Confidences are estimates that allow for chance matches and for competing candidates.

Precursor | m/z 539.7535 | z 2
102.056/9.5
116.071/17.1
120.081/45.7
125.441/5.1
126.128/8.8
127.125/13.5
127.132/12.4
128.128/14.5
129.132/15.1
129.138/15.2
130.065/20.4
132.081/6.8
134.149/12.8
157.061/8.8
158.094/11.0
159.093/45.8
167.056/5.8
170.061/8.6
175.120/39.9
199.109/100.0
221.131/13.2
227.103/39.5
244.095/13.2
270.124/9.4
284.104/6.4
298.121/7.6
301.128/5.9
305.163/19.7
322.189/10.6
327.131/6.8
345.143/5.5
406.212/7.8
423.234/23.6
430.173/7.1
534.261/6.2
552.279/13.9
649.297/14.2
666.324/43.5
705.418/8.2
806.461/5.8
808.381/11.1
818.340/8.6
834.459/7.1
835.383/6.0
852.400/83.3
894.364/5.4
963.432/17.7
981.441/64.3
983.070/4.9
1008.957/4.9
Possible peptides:
  PEWNETFR, probability 0.99
Modified residues: none
Chemical formula: C49H67N13O15
Monoisotopic mass: 1077.4880 Da
Precursor error: +4.2 ppm
Cleavages seen: 7 of 7
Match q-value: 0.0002
Species: Mus musculus
Measured neutral mass: 1077.492 Da
Peptide ends: one end was not made by the enzyme
Residues the ladder does not order: none
Matched peaks:
  102.056 imm. E
  120.081 imm. F
  158.094 y1-NH3
  159.093 imm. W
  175.120 y1
  199.109 a2
  227.103 b2
  244.095 internal NE
  301.128 internal WN
  305.163 y2-NH3
  322.189 y2
  327.131 internal NET-H2O
  345.143 internal NET
  406.212 y3-NH3
  423.234 y3
  430.173 internal EWN
  534.261 y4-H2O
  552.279 y4
  649.297 y5-NH3
  666.324 y5
  835.383 y6-NH3
  852.400 y6
  963.432 y7-H2O
  981.441 y7

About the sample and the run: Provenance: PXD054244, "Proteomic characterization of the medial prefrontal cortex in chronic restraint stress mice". In terms of species, the sample is from Mus musculus. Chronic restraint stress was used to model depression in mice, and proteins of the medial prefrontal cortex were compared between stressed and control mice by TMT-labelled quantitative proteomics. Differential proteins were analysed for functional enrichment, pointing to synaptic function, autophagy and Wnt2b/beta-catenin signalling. Experimental condition: material: medial prefrontal cortex. Peptides were generated by digestion with trypsin. Spectra from Orbitrap Fusion Lumos.